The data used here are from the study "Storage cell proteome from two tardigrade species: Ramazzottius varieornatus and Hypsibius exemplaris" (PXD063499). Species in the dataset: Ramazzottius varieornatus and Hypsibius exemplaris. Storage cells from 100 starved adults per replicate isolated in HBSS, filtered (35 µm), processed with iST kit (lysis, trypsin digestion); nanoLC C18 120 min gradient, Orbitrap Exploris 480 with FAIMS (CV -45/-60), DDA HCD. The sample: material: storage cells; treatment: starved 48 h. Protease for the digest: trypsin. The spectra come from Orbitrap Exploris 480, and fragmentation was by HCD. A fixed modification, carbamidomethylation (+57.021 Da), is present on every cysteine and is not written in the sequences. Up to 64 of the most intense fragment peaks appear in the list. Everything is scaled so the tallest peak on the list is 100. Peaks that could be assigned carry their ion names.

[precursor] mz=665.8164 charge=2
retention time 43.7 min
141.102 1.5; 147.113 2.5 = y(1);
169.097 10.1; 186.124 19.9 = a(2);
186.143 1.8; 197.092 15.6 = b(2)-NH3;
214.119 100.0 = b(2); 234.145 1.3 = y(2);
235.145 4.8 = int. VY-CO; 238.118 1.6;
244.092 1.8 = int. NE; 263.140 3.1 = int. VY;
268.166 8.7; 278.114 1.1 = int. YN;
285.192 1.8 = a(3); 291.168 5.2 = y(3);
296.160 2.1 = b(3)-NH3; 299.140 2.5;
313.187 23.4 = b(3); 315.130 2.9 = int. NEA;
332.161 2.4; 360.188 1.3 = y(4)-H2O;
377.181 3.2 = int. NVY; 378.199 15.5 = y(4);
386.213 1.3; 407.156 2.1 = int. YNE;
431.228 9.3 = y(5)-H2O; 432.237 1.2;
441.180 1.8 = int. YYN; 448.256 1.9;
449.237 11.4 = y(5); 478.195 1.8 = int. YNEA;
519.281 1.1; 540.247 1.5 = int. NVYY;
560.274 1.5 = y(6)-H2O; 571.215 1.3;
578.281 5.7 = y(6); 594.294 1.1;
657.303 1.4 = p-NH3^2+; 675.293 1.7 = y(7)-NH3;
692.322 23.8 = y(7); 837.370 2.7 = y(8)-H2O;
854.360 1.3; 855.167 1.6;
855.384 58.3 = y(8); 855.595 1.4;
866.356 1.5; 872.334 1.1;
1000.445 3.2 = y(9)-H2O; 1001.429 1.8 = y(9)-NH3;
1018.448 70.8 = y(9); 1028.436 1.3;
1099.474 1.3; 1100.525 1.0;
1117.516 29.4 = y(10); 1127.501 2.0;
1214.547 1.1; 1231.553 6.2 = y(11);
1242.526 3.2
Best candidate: VNVYYNEASGSK
Confidence: 99%
Modified residues: none
Molecular formula: C58H87N15O21
Precursor error: -1.4 ppm
Bond coverage: 11 of 11
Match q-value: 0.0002
Protein match: Tubulin beta chain (RvY_09966-1, A0A1D1VIZ5)
Protein positions: 47-58
Order not fixed by the main ion series: none